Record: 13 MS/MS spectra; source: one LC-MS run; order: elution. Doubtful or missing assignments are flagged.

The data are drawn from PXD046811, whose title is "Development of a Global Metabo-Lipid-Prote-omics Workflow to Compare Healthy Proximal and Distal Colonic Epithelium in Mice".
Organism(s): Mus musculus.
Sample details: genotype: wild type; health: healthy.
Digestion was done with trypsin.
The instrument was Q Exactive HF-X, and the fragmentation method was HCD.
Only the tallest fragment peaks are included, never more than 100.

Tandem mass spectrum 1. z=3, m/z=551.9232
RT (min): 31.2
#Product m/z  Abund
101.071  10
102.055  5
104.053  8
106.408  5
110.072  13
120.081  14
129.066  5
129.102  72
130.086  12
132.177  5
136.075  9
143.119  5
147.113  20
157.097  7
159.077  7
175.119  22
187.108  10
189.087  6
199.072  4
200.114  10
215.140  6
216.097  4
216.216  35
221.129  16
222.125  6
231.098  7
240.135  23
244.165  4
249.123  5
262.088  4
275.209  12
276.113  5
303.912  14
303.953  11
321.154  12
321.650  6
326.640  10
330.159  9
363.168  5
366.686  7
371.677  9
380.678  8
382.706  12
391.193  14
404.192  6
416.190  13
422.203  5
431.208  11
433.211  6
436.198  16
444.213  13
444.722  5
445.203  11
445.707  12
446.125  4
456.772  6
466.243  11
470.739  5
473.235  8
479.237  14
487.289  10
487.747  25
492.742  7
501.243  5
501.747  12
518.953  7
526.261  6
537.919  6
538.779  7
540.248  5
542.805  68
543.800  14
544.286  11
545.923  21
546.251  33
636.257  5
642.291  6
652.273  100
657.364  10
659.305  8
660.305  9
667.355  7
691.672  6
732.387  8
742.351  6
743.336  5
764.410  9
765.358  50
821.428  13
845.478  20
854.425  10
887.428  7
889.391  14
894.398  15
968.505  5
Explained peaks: y1 +R 175.12, y3 +SE 391.19, y4++ +C[Carbamidomethyl] 276.11, y5 +T 652.27, y5++ 326.64, y6 +I 765.36, y7 +E 894.40, b1 +[Carbamyl]-R 200.11, b3 +TD 416.19, b4 +K 544.29, b5 +D 659.31, b5++ 330.16, b6++ +T 380.68, b7 +E 889.39, b7++ 445.20, b8++ +I 501.75, b5-NH3 642.29, b5-H2O++ 321.15, b5-NH3++ 321.65, b6-H2O 742.35, b6-NH3 743.34, b6-H2O++ 371.68, b7-H2O++ 436.20, b8-H2O++ 492.74, p-H2O+++ 545.92, p-NH3+++ 546.25, immonium E 102.06, b7++ isotope 445.71
Proposed peptide: [Carbamyl]-RTDKDTEITC[Carbamidomethyl]SER [85%]; alternatively other [15%]
Calculated mass: 1652.7424 Da
Protein's organism: Mus musculus

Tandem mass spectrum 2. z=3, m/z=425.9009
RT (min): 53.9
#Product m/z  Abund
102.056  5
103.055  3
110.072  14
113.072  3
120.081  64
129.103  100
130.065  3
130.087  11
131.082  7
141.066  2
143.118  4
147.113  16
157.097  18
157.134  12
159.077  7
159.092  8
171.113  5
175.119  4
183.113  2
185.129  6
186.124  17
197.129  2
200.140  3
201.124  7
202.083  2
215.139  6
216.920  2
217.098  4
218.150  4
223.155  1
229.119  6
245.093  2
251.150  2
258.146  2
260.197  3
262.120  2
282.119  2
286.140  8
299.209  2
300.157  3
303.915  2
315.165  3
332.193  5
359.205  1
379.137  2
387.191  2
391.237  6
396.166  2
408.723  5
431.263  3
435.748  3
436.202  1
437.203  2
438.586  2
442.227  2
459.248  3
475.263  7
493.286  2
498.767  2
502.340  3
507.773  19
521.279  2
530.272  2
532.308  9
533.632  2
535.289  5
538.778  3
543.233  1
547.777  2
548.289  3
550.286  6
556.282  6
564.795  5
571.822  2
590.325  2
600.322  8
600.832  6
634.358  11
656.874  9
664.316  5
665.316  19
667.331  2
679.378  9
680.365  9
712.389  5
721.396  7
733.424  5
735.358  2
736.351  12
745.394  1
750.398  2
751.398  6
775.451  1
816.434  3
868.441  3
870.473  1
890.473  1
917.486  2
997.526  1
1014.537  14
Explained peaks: y1 +K 147.11, y2 +L 260.20, y4 +NK 502.34, y6 +SW 775.45, y7 +D 890.47, y8++ +W 538.78, b2 +AK 200.14, y1-H2O 129.10, y1-NH3 130.09, y8-NH3++ 530.27, b2-NH3 183.11, b9-H2O++ 556.28, immonium W 159.09
Proposed peptide: AKWDSWNKLK [85%]; alternatively other [15%]
Calculated mass: 1274.6772 Da

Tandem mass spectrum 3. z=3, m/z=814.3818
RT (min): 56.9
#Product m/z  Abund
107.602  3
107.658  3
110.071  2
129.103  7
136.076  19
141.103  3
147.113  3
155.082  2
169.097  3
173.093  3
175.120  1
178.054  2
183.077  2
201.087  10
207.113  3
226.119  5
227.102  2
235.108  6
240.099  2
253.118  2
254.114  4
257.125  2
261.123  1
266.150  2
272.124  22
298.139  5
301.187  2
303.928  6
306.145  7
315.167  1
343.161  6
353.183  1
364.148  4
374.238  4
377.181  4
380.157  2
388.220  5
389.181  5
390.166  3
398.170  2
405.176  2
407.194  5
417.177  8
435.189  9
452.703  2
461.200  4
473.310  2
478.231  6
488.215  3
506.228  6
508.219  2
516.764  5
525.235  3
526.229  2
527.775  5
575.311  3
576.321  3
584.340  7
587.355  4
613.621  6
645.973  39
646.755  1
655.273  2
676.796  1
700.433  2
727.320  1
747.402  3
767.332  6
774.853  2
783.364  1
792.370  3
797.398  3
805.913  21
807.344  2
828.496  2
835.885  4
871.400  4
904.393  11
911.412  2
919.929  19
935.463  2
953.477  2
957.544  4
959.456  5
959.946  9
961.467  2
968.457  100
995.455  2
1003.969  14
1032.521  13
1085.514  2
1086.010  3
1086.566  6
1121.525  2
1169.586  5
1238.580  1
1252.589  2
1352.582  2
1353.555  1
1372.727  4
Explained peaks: y1 +K 147.11, y3 +GP 301.19, y4 +S 388.22, y6 +PV 584.34, y7 +Y 747.40, y9 +GM 935.46, y10 +P 1032.52, y10++ 516.76, y11 +H 1169.59, y15++ 792.37, y16++ +S 835.89, y17++ +A 871.40, y18++ +P 919.93, y19++ +P 968.46, y20++ +A 1003.97, y21++ +Y 1085.51, b2 +EA 201.09, b3 +A 272.12, b4 +Y 435.19, b5 +A 506.23, y1-H2O 129.10, y15-H2O++ 783.36, y18-NH3++ 911.41, y19-H2O++ 959.46, y19-NH3++ 959.95, y20-NH3++ 995.46, b2-H2O 183.08, b3-H2O 254.11, b4-H2O 417.18, b5-H2O 488.22, a2 173.09, a4 407.19, a5 478.23, AP-CO internal 141.10, PG internal 155.08, AP internal 169.10, AY-CO internal 207.11, AY internal 235.11, YP internal 261.12, APP internal 266.15, AAY internal 306.15, PPAS internal 353.18, AAYA internal 377.18, immonium H 110.07, immonium Y 136.08, y21++ isotope 1086.01
Proposed peptide: EAAYAPPASGNQN[Deamidated]HPGMYPVSGPK [45%]; alternatively EAAYAPPASGN[Deamidated]QNHPGMYPVSGPK [40%]; alternatively EAAYAPPASGNQ[Deamidated]NHPGMYPVSGPK [5%]
The doubt is over which residue is modified.
Protein's organism: Mus musculus

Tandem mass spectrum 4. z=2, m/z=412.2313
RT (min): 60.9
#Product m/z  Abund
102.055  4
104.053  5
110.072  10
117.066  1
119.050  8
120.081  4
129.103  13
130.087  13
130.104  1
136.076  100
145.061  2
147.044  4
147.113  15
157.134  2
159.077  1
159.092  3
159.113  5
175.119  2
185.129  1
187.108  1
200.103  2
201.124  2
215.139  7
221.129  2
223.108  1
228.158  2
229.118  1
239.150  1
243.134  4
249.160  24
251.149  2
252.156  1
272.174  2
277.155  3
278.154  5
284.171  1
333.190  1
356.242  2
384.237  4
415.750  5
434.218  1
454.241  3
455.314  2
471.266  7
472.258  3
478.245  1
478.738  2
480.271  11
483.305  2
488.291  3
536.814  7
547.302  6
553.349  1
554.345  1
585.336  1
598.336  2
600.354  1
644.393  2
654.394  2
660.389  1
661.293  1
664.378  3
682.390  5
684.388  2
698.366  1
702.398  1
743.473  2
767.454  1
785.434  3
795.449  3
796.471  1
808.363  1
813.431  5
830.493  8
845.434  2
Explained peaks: y1 +K 147.11, y4 +ESA 434.22, y5 +L 547.30, y6 +L 660.39, b2 +YL 277.16, y1-H2O 129.10, y1-NH3 130.09, y2-NH3 201.12, a2 249.16, SA internal 159.08, LE-CO internal 215.14, LE internal 243.13, immonium E 102.06, immonium Y 136.08
Proposed peptide: YLLESAK [55%]; alternatively other [45%]

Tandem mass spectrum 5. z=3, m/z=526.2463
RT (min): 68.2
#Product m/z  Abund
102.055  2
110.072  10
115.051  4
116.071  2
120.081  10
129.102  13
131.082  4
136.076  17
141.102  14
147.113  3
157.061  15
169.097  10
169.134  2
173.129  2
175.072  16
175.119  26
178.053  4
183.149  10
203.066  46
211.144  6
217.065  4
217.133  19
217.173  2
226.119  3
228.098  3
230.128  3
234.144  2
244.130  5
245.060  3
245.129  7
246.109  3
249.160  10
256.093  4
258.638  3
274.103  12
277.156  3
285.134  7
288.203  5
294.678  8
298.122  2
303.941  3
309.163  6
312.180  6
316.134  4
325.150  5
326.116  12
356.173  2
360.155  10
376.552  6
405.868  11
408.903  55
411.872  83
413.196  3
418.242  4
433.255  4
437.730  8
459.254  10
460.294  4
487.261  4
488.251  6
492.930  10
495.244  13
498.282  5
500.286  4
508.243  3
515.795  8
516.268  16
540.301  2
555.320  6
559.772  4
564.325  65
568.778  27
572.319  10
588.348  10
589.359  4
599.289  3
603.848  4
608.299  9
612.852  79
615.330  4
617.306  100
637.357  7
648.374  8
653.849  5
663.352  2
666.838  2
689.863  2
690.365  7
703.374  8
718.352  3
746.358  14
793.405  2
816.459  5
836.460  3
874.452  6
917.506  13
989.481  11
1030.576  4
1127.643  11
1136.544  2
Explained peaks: y1 +R 175.12, y2 +H 312.18, y3++ +F 230.13, y4 +G 516.27, y4++ 258.64, y5++ +T 309.16, y6 +E 746.36, y7 +K 874.45, y7++ 437.73, y8 +D 989.48, y8++ 495.24, y9 +F 1136.54, y9++ 568.78, y10+++ +P 411.87, y11++ +V 666.84, b2 +C[Pyro-carbamidomethyl]T 245.06, y9-H2O++ 559.77, y10-H2O++ 608.30, b3-H2O 326.12, a2 217.07, a3 316.13, PFD internal 360.16, PFDK internal 488.25, immonium E 102.06, immonium H 110.07, immonium F 120.08
Proposed peptide: C[Pyro-carbamidomethyl]TVPFDKETGFHR [75%]; alternatively other [25%]

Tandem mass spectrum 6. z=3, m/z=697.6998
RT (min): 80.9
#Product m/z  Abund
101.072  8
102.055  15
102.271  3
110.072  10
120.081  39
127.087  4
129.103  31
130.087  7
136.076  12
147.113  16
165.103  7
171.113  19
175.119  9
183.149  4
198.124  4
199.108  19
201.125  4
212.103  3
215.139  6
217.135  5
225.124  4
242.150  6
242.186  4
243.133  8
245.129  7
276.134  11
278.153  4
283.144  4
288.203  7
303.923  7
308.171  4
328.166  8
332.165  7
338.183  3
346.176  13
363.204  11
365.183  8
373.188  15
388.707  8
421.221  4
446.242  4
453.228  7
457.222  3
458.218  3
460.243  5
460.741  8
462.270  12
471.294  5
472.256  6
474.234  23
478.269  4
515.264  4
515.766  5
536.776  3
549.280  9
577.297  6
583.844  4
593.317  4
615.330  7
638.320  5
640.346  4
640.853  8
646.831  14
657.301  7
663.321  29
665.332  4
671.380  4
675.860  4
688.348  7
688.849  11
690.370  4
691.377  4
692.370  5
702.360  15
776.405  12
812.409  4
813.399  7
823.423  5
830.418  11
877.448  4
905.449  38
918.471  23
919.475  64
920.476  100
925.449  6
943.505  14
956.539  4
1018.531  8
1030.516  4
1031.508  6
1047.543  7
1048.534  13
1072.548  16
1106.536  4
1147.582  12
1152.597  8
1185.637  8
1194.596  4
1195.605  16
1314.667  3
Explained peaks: y1 +K 147.11, y2 +M 278.15, y3 +S 365.18, y4 +L 478.27, y5 +H 615.33, y5++ 308.17, y6 +S 702.36, y7 +Q 830.42, y8 +L 943.51, y8++ 472.26, y9 +E 1072.55, y9++ 536.78, y10 +I 1185.64, y10++ 593.32, y11 +E 1314.67, b3 +RTY 421.22, b4 +Q 549.28, b5 +N 663.32, b5++ 332.17, b6 +L 776.41, b6++ 388.71, b7 +E 905.45, b7++ 453.23, b8 +I 1018.53, b9 +E 1147.58, y1-H2O 129.10, y1-NH3 130.09, y7-H2O 812.41, y7-NH3 813.40, a7 877.45, SHL internal 338.18, immonium Q 101.07, immonium E 102.06, immonium H 110.07, immonium Y 136.08
Proposed peptide: RTYQNLEIELQSHLSMK selected as M+1 [99%]
Calculated mass: 2089.0626 Da
Protein's organism: Mus musculus

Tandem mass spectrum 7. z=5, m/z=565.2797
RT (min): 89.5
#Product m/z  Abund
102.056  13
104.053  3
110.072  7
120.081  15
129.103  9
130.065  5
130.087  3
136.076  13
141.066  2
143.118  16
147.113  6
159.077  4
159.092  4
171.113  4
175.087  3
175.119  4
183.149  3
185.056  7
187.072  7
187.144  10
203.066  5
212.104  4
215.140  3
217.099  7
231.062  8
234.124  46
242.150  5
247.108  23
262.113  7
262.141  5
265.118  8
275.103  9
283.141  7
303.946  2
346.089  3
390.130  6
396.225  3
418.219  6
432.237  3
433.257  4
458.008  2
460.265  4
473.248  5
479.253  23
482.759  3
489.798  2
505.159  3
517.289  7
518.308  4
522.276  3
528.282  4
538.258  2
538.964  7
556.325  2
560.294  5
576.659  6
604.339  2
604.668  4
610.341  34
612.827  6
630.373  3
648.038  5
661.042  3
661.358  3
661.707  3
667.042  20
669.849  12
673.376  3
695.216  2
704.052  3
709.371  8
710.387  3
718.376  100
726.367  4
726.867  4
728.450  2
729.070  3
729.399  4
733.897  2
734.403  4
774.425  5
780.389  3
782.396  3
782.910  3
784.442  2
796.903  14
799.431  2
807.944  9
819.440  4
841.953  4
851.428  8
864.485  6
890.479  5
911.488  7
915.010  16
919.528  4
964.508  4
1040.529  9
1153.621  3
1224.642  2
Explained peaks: y1 +K 147.11, y2 +D 262.14, y4 +FE 538.26, y6 +NK 780.39, y7 +A 851.43, y8 +L 964.51, y8++ 482.76, y12++ 734.40, y13++ +F 807.94, y13+++ 538.96, y14++ +I 864.49, y14+++ 576.66, y15++ +T 915.01, y15+++ 610.34, y16+++ +I 648.04, y17+++ +G 667.04, y19+++ +GE 729.07, b6 695.22, y1-H2O 129.10, y1-NH3 130.09, y13-NH3++ 799.43, b2-H2O 275.10, b3-H2O 390.13, b4-H2O 505.16, a1 102.06, a2 265.12, DDN[Deamidated] internal 346.09, TIFR internal 518.31, immonium H 110.07, immonium F 120.08, immonium Y 136.08, y19+++ isotope 729.40
Proposed peptide: EYDDN[Deamidated]GEGITIFRPLHLANKFEDK [95%]
Calculated mass: 2821.3559 Da
Protein's organism: Mus musculus

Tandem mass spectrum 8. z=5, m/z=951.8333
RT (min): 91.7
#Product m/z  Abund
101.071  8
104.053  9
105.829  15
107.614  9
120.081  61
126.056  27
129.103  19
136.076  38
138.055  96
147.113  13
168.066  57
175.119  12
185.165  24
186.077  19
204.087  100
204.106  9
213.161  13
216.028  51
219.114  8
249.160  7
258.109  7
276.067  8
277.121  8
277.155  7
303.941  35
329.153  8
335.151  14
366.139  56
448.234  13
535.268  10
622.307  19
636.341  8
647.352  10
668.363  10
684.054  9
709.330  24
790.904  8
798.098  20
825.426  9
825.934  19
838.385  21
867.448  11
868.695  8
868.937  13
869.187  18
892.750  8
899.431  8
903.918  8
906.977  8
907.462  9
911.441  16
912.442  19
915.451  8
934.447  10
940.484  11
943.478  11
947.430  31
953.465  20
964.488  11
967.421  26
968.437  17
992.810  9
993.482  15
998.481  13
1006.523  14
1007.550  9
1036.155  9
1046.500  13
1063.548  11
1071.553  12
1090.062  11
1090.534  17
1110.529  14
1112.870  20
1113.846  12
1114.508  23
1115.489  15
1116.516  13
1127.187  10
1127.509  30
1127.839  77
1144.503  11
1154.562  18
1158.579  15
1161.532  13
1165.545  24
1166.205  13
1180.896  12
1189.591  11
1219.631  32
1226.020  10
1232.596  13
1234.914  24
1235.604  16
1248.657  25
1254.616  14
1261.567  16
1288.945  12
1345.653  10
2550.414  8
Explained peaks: y1 +R 175.12, y2 +C[Carbamidomethyl] 335.15, y3 +L 448.23, y4 +S 535.27, y5 +S 622.31, y6 +S 709.33, y7 +E 838.39, y8 +E 967.42, y9 +F 1114.51, y10 +F 1261.57, b10 1154.56, b29+++ 1127.19, immonium Q 101.07, immonium M 104.05, immonium F 120.08
Proposed peptide: LMHLTSDELNPNPDKEKPAC[Carbamidomethyl]NAQELEEC[Carbamidomethyl]DIFFEESSSLC[Carbamidomethyl]R selected as M+2 [75%]; alternatively LMHLTSDELNPNPDKEKPAC[Carbamidomethyl]N[Deamidated]AQELEEC[Carbamidomethyl]DIFFEESSSLC[Carbamidomethyl]R selected as M+1 [5%]; alternatively other [20%]
A deamidated peptide is hard to tell from a heavier isotope of the unmodified one.
Protein's organism: Mus musculus

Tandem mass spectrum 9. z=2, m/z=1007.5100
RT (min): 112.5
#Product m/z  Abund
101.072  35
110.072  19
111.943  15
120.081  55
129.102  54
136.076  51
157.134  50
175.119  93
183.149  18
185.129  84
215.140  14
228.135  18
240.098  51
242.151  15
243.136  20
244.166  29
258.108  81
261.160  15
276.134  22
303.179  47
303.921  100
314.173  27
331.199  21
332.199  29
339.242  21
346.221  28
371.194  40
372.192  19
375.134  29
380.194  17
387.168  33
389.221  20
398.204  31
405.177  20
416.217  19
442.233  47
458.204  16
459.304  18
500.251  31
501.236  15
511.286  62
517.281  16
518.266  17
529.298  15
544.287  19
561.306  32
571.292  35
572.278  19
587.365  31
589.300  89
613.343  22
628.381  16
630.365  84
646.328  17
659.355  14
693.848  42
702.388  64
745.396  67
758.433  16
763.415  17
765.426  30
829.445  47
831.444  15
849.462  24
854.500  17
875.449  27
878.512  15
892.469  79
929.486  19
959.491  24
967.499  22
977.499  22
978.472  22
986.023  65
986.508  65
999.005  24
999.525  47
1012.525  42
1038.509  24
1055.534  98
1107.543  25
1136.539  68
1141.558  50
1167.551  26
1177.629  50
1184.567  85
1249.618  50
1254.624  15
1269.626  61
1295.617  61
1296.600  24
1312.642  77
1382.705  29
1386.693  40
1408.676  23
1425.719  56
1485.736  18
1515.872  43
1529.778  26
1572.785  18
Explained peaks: y1 +R 175.12, y2 +K[Carbamyl] 346.22, y3 +L 459.30, y5 +GN 630.37, y6 +D 745.40, y7 +F 892.47, y8 +Y 1055.53, y9 +E 1184.57, y10 +Q 1312.64, y11 +L 1425.72, y12 +F 1572.79, b2 +AL 185.13, b3 +E 314.17, b4 +Q 442.23, b5 +F 589.30, b6 +L 702.39, b8 +QE 959.49, b10 +YF 1269.63, y5-NH3 613.34, y7-NH3 875.45, y8-NH3 1038.51, y9-NH3 1167.55, y10-NH3 1295.62, y11-NH3 1408.68, b5-H2O 571.29, b5-NH3 572.28, a2 157.13, a5 561.31, p-NH3++ 999.01, LE-CO internal 215.14, NL internal 228.14, EQ-H2O internal 240.10, LQ internal 242.15, LE internal 243.14, EQ internal 258.11, FL internal 261.16, QF internal 276.13, LEQ internal 371.19, EQF-H2O internal 387.17, QFL internal 389.22, EQF internal 405.18, QFLQ internal 517.28, LEQF internal 518.27, immonium Q 101.07, immonium F 120.08, immonium Y 136.08
Proposed peptide: ALEQFLQEYFDGNLK[Carbamyl]R [90%]
Calculated mass: 2012.9956 Da
Protein's organism: Mus musculus

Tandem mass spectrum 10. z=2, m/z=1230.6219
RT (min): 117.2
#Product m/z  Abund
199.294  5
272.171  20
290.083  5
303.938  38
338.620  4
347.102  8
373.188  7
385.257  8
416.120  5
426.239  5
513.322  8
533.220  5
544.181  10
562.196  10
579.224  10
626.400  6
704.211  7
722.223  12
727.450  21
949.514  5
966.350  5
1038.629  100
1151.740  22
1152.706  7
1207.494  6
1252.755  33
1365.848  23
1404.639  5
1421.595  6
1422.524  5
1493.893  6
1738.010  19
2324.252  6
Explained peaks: y2 +PR 272.17, y3 +L 385.26, y4 +Q 513.32, y5 +I 626.40, y6 +T 727.45, y9 +PTL 1038.63, y11 +TL 1252.76, y12 +L 1365.85, y13 +Q 1493.89, y15 +PF 1738.01, y16++ +C[Carbamidomethyl] 949.51, b2 +C[Carbamidomethyl]E 290.08, b3 +G 347.10, b5 +SQ 562.20, b6 +C[Carbamidomethyl] 722.22, b8 +PF 966.35, b10 +QL 1207.49, b12 +TL 1421.60, b4-H2O 416.12, b5-H2O 544.18, b6-H2O 704.21, PFQ internal 373.19, QC[Carbamidomethyl]PF internal 533.22
Proposed peptide: C[Carbamidomethyl]EGSQC[Carbamidomethyl]PFQLTLPTLTIQLPR selected as M+1 [99%]
Calculated mass: 2458.2349 Da
Protein's organism: Mus musculus

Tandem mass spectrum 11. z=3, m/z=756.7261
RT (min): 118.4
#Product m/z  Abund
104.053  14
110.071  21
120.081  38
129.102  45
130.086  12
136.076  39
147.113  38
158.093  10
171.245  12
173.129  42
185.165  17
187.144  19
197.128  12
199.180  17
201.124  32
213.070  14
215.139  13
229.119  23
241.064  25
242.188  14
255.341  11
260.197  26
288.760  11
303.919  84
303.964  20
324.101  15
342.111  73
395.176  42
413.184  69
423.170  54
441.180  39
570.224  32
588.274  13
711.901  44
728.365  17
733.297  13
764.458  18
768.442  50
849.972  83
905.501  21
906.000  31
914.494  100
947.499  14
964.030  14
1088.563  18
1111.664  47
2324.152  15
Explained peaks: y1 +K 147.11, y2 +L 260.20, y3++ +L 187.14, y9 1111.66, y12++ +SSH 711.90, y13++ +I 768.44, y14++ +Y 849.97, y15++ +E 914.49, y16++ +V 964.03, b2 +C[Pyro-carbamidomethyl]P 241.06, b3 +T 342.11, b4 +V 441.18, b5 +E 570.22, y1-H2O 129.10, y1-NH3 130.09, y2-H2O 242.19, b3-H2O 324.10, b4-H2O 423.17, a2 213.07, a4 413.18, TV-CO internal 173.13, TV internal 201.12, VE internal 229.12, immonium M 104.05, immonium H 110.07, immonium F 120.08, immonium Y 136.08
Proposed peptide: C[Pyro-carbamidomethyl]PTVEYISSHPHILFMLLK [75%]; alternatively other [25%]

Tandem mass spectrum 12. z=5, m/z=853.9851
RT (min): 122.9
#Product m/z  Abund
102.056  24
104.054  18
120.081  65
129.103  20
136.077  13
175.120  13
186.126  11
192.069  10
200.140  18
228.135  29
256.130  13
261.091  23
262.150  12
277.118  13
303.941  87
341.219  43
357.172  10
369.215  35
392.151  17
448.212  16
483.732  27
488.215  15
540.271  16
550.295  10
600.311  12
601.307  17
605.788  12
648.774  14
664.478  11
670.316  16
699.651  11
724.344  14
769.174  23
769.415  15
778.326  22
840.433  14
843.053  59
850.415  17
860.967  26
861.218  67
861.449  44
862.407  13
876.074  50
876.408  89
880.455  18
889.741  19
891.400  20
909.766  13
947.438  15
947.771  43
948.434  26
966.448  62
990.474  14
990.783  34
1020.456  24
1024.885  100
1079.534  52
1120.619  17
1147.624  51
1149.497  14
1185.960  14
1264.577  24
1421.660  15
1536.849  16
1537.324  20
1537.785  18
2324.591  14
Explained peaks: y1 +R 175.12, y5 724.34, y9++ 600.31, y19+++ 843.05, y20+++ +V 876.07, y22+++ +DV 947.44, b6 778.33, b7 +L 891.40, b8 +E 1020.46, b9 +E 1149.50, b10++ +F 648.77, immonium E 102.06, immonium M 104.05, immonium F 120.08, immonium Y 136.08, y20+++ isotope 876.41, y22+++ isotope 947.77
Proposed peptide: KQC[Carbamidomethyl]ETMLEEFEDVVGDWYFHHQEQPLQHFLC[Carbamidomethyl]ER selected as M+1 [30%]; alternatively KQC[Carbamidomethyl]ETMLEEFEDVVGDWYFHHQ[Deamidated]EQPLQHFLC[Carbamidomethyl]ER [30%]; alternatively KQC[Carbamidomethyl]ETMLEEFEDVVGDWYFHHQEQ[Deamidated]PLQHFLC[Carbamidomethyl]ER [25%]; alternatively other [15%]
Protein's organism: Mus musculus

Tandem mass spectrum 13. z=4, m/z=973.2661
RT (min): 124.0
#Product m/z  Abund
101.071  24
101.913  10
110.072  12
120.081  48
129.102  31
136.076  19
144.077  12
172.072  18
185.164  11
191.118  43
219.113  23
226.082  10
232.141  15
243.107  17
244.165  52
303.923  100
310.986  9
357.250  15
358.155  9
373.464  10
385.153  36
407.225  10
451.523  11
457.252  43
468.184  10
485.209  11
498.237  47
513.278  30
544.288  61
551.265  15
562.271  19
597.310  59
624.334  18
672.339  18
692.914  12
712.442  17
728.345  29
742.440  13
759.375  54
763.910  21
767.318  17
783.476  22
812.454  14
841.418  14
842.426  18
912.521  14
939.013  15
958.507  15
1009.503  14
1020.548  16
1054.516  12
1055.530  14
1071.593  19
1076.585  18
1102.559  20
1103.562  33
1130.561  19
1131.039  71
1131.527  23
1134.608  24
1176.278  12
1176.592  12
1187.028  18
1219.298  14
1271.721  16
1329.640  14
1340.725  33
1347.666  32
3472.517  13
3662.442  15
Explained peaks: y2 +PK 244.17, y3 +L 357.25, y7 712.44, y8 +A 783.48, y13 1340.73, y14++ +W 763.91, y19++ 1076.59, b2 +AF 219.11, b5 +QNT 562.27, y1-H2O 129.10, b18-NH3++ 1055.53, a2 191.12, AGN internal 243.11, immonium Q 101.07, immonium H 110.07, immonium F 120.08, immonium Y 136.08
Proposed peptide: AFQNTLSDLKLDYLDLYLVHWPQGFQAGNALLPK selected as M+1 [75%]; alternatively AFQNTLSDLKLDYLDLYLVHWPQGFQ[Deamidated]AGNALLPK [5%]; alternatively other [20%]
A deamidated peptide is hard to tell from a heavier isotope of the unmodified one.
Protein's organism: Mus musculus